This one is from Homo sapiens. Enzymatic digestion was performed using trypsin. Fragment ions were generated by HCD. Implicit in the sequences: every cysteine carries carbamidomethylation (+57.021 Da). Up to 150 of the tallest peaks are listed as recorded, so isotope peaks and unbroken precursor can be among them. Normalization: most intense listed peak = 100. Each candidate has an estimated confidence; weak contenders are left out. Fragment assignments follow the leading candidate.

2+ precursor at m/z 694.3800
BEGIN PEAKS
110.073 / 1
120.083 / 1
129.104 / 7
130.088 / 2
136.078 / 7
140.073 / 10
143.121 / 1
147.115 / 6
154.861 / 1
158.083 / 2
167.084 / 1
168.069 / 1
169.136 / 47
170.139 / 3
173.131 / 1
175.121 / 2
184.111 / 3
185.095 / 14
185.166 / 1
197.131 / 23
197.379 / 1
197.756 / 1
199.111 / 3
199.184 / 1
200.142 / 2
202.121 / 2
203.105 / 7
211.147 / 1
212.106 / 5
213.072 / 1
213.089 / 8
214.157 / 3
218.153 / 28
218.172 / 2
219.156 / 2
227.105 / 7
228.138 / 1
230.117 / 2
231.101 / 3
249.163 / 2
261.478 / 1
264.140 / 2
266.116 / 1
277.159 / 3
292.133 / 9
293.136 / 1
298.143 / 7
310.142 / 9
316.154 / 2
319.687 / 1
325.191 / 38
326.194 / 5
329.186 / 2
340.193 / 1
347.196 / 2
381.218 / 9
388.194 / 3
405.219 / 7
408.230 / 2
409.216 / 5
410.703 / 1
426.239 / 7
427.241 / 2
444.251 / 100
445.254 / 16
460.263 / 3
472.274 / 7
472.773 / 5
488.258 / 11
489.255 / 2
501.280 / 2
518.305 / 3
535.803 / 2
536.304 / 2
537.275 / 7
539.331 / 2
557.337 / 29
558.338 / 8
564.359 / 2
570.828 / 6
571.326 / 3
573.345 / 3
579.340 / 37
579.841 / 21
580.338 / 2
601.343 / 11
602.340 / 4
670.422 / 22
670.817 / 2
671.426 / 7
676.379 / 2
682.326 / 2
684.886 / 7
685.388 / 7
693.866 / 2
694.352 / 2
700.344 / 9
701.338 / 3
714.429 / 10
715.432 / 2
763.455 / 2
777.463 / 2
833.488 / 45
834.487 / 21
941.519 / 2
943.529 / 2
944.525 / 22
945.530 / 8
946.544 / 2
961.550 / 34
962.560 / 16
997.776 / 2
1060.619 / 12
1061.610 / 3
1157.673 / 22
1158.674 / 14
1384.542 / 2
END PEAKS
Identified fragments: y1 = 147.115; y2 = 218.153; y3 = 347.196; y4 = 444.251; y5 = 557.337; y6 = 670.422; y7 = 833.488; y8 = 961.550; y9 = 1060.619; y10 = 1157.673; y10^2 = 579.340; b2 = 230.117; b4 = 426.239; b8 = 943.529; y1-18 = 129.104; y1-17 = 130.088; y2-18 = 200.142; y3-18 = 329.186; y5-18 = 539.331; y8-17 = 944.525; y8-18^2 = 472.274; y10-17^2 = 570.828; b2-18 = 212.106; b2-17 = 213.089; b3-17 = 310.142; b4-18 = 408.230; b4-17 = 409.216; b5-17 = 537.275; b6-17 = 700.344; a2 = 202.121; p-18^2 = 684.886; int PV-28 = 169.136; int PV = 197.131; int TP = 199.111; int LP = 211.147; int PE = 227.105; int VQ = 228.138; int YL-28 = 249.163; int QY-28 = 264.140; int YL = 277.159; int QY = 292.133; int PEA = 298.143; int PVQ = 325.191; int LPE = 340.193; int QYL = 405.219; int PVQY = 488.258; int QYLL = 518.305; int PVQYL = 601.343; int PVQYLL = 714.429; imm(Y) = 136.078; int PV-28 isotope = 170.139; y2 isotope = 219.156; int QY isotope = 293.136; int PVQ isotope = 326.194; b4 isotope = 427.241; y4 isotope = 445.254; y8-18^2 isotope = 472.773; y5 isotope = 558.338; y10-17^2 isotope = 571.326; y10^2 isotope = 579.841; y10^2 2nd isotope = 580.338; y6 isotope = 671.426; p-18^2 isotope = 685.388; int PVQYLL isotope = 715.432; y7 isotope = 834.487; y8-17 isotope = 945.530; y8 isotope = 962.560; y10 isotope = 1158.674
Ranked matches: {"QTPVQYLLPEAK selected as M+1": 0.80, "Q[+0.9840]TPVQYLLPEAK": 0.10}
Either deamidation, or the instrument picked a heavier isotope.
Protein's organism: Homo sapiens | Measured neutral mass: 1386.745 Da (M+1 peak)